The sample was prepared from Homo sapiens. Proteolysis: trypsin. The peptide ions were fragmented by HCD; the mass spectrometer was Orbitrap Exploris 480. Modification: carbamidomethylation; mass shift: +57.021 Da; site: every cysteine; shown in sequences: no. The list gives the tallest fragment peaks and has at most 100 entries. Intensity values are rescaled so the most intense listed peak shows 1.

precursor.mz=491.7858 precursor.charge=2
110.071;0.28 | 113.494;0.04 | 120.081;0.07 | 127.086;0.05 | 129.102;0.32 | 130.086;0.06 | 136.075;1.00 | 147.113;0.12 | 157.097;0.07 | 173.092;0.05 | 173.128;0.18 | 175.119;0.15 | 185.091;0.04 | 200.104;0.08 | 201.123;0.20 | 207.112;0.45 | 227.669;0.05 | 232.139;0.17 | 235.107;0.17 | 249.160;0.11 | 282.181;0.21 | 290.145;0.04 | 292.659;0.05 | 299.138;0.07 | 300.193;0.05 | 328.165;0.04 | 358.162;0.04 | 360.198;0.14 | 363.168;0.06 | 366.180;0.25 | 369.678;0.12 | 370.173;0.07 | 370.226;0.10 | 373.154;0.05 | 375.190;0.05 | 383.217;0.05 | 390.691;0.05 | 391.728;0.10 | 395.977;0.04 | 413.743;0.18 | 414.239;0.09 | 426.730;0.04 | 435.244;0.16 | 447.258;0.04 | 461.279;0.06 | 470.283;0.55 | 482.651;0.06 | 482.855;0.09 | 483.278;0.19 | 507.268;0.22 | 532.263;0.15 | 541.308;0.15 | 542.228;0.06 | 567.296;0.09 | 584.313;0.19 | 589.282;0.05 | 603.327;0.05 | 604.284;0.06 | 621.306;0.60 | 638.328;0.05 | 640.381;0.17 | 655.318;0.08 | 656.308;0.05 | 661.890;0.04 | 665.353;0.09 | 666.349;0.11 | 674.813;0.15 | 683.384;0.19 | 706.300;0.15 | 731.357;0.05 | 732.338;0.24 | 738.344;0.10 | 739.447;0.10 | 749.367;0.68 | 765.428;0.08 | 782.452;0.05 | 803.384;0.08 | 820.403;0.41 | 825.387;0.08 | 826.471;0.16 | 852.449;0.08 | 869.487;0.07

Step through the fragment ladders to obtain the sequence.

The uncharged mass of the precursor at m/z 491.7858 (2+) is 981.557 Da.

The y ions, taken from the C-terminus, build up from water plus a proton (19.018):
y1 147.113: +128.095 = K
y 447.258: +300.145 = an unassigned stretch
y 584.313: +137.055 = H
y 683.384: +99.071 = V
y 782.452: +99.068 = V
y 869.487: +87.035 = S
End of the y ladder to MH+: 113.08 = L/I

For the b series, read from the N-terminus and start from a proton (1.007):
b2 201.123: +200.116 = tentatively L/I + S, or T + V, order unknown
b3 300.193: +99.070 = V
b 665.353: +365.160 = an unassigned stretch
The whole peptide (MH+ - H2O) lies 299.20 above the last b ion, matching an unassigned stretch

Joining the ladders at b 665.353 and y 447.258: 129.04 = E
Joining the ladders at b 665.353 and y 147.113: 171.11 = K(+43.01)

Spectrum assigned to LSVVHEK(+43.01)K (calc. 981.561 Da). Caveat: nothing in these steps tells L from I.

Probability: 90%
Peaks accounted for: 110.071 Imm-H, 129.102 y1-H2O, 130.086 y1-NH3, 147.113 y1, 173.128 a2, 201.123 b2, 282.181 b3-H2O, 292.659 y4++, 300.193 b3, 383.217 y6-NH3++, 391.728 y6++, 426.730 y7-NH3++, 435.244 y7++, 447.258 y3, 483.278 parent-NH3++, 567.296 y4-NH3, 584.313 y4, 665.353 b6, 666.349 y5-NH3, 683.384 y5, 765.428 y6-NH3, 782.452 y6, 852.449 y7-NH3, 869.487 y7